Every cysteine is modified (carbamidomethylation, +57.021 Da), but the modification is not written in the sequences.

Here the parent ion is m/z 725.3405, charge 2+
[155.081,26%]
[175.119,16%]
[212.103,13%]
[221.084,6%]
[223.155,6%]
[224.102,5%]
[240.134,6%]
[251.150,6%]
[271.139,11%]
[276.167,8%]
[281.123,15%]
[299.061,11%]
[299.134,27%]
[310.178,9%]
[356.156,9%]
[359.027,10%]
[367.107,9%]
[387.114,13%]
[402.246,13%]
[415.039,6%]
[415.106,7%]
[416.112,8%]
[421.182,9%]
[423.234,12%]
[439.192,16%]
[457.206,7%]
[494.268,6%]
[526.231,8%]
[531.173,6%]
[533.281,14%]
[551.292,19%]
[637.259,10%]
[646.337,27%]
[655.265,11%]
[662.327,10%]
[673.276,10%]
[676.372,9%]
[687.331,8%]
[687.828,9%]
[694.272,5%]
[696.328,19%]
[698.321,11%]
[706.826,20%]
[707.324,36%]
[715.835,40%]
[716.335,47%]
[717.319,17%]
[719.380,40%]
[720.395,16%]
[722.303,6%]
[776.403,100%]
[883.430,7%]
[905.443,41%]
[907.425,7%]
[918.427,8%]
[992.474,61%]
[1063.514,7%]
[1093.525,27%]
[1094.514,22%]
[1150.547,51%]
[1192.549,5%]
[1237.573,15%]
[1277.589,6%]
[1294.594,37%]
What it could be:
  GPGSGTSEGPAGAFTR selected as M+1, probable
Mods: none | Molecular formula: C60H93N19O23 | Matched intensity: 66%
Ion assignments:
y1 175.119
y2 276.167
y3 423.234
y4 494.268
y5 551.292
y7 719.380
y8 776.403
y9 905.443
y10 992.474
y11 1093.525
y12 1150.547
y13 1237.573
y14 1294.594
y15²⁺ 696.328
b2 155.081
b3 212.103
b4 299.134
b5 356.156
b6 457.206
b8 673.276
y5-H2O 533.281
y15-H2O²⁺ 687.331
b4-H2O 281.123
b6-H2O 439.192
b8-H2O 655.265
a4 271.139
precursor-H2O²⁺ 715.835
precursor-NH3²⁺ 716.335
y15-H2O²⁺ M+1 687.828

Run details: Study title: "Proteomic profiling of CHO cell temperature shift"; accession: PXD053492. This one is from Cricetulus griseus. Conditions of this sample: strain: CHO-K1 (monoclonal antibody producing); material: cells; medium: SFM-II; treatment: temperature shift to 31 °C. Protease for the digest: trypsin. Precursors were fragmented using HCD; instrument: Orbitrap Eclipse.